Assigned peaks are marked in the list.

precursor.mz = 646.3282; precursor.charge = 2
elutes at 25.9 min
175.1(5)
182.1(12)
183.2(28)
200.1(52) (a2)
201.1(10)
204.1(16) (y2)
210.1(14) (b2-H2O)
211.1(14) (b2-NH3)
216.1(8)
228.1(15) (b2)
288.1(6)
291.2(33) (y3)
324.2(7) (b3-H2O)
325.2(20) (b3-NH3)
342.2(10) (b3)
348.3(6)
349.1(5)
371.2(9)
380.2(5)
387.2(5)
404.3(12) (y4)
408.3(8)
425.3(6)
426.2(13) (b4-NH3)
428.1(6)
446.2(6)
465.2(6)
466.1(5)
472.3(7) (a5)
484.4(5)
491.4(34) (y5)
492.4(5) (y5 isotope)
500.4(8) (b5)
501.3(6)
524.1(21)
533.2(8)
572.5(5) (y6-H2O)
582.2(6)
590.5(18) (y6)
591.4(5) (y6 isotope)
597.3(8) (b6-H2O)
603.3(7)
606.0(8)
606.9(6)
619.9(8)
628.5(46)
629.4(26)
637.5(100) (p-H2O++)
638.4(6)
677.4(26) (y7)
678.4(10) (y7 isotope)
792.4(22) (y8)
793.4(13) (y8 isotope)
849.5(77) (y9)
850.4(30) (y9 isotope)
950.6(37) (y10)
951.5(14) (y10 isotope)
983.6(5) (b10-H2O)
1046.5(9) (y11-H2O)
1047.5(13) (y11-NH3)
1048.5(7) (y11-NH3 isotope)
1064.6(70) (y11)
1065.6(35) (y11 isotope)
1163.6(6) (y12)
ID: QVNTGDSVSLSGK 0.99
Mods: none | Calculated mass: 1290.6416 Da | Precursor error: +0.2 ppm | Bonds covered: 11 of 12

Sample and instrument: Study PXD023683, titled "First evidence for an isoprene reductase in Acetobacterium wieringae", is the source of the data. Experimental condition: organism: enrichment culture (Acetobacterium wieringae and Comamonas sp.); material: cells; medium: H2/bicarbonate minimal medium; treatment: isoprene; time: 10 days. The digest was prepared with trypsin. Data were collected with HCD fragmentation on Orbitrap Fusion Lumos. Fragment masses are of low resolution, good to about 0.5 m/z.